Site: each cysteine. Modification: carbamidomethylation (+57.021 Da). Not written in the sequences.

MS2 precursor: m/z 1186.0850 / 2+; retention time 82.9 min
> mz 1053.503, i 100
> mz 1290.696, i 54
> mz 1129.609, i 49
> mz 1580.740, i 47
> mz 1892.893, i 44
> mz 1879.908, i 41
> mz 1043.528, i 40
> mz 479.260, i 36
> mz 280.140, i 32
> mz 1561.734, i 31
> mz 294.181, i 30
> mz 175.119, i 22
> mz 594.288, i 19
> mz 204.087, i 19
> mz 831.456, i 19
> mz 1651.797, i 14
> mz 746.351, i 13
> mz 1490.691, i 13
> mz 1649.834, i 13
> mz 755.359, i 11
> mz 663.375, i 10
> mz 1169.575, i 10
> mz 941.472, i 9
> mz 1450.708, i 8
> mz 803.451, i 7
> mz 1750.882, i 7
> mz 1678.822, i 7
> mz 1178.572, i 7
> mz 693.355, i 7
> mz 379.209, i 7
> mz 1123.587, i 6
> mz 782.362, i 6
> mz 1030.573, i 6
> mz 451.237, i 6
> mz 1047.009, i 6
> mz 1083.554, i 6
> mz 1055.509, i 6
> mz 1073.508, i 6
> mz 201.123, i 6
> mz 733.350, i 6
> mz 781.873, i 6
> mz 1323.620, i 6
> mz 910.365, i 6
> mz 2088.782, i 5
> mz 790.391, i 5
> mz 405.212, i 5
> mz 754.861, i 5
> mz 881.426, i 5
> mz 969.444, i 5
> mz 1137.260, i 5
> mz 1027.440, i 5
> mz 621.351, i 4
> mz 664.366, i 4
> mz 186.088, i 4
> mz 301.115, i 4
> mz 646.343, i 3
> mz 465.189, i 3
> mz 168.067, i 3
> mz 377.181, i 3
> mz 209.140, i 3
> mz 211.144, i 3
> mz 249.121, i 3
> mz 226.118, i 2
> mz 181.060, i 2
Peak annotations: 280.140 is b3 | 294.181 is y2 | 301.115 is int DGQ | 379.209 is b4 | 405.212 is y3-NH3 | 479.260 is y4 | 594.288 is y5 | 646.343 is b6-NH3 | 663.375 is b6 | 693.355 is y6 | 746.351 is b14-NH3++ | 754.861 is b14++ | 831.456 is b8 | 1043.528 is b10 | 1490.691 is b14-H2O | 1561.734 is b15-H2O | 1678.822 is b16 | 1892.893 is b18
Proposed peptide: AAHVQRPAPDFCGTAVVDGQFK
Probability: 0.99
Molecular formula: C104H159N31O31S; Precursor error: +0.7 ppm; Share of listed intensity explained: 37%; Bonds covered: 10 of 21; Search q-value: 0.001; Precursor neutral mass: 2370.155 Da; Peptide ends: one end was not made by the enzyme

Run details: This one is from Schistosoma mansoni. Sample details: material: male posterior third (back end); time: adult, 45 days after mouse infection; sex: male. The peptides come from proteins digested with trypsin.